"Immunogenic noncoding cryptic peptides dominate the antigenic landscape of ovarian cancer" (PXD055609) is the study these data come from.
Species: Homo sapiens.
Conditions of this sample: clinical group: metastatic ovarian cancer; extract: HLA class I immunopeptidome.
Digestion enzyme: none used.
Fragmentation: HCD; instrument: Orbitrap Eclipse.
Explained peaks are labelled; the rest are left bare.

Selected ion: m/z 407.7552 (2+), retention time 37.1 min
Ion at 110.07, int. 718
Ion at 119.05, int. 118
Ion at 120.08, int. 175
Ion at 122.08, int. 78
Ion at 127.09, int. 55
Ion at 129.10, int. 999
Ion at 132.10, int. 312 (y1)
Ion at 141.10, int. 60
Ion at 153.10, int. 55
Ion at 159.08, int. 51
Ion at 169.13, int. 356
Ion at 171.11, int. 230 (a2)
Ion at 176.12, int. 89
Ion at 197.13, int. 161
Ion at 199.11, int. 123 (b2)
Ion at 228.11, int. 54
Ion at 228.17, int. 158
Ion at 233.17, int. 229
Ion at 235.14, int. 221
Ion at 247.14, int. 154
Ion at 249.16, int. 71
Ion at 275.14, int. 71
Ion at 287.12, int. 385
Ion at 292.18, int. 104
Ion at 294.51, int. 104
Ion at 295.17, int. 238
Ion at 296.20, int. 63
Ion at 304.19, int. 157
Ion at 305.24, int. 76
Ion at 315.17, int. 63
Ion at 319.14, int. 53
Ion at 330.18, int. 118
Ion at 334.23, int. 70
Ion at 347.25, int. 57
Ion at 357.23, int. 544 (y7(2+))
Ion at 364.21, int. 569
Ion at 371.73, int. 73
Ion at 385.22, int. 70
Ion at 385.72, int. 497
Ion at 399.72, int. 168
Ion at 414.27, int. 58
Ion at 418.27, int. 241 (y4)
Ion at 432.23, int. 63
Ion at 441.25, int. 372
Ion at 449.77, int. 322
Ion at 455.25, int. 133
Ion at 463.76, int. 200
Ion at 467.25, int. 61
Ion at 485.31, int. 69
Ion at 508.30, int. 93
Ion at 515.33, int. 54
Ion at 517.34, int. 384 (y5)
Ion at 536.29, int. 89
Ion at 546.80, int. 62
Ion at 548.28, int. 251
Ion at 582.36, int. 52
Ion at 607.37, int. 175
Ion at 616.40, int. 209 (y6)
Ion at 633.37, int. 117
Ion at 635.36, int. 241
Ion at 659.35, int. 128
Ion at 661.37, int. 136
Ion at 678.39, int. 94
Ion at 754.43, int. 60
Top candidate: TPVVKSAL
Probability: 99%
Close rivals: n/a
Modifications: none
Molecular formula: C37H67N9O11
Calculated monoisotopic mass: 813.4960 Da
Intensity explained: 18%
Bond coverage: 5 of 7
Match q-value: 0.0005
Measured neutral mass: 813.496 Da
Order not shown by the fragments: K5-A7